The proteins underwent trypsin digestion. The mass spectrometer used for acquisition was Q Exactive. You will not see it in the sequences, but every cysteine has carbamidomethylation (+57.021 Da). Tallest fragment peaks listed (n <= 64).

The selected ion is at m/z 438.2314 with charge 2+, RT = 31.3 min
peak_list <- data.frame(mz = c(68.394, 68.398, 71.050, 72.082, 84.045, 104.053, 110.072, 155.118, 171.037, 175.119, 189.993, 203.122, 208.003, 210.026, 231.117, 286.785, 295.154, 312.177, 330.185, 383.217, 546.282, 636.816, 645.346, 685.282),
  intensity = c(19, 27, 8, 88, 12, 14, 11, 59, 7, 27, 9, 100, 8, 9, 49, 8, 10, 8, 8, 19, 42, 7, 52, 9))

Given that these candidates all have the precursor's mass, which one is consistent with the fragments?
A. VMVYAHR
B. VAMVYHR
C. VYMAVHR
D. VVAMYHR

(A)
Ion matches (b and y): 7 for A, 2 for B, 2 for C and 2 for D.

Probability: 99%
Matched peaks: a2+ (203.122) | imm(V) (72.082) | y5+ (645.346) | b2+ (231.117) | y4+ (546.282) | y1+ (175.119) | y3+ (383.217) | imm(M) (104.053) | imm(H) (110.072) | y2-NH3+ (295.154) | y2+ (312.177) | b3+ (330.185)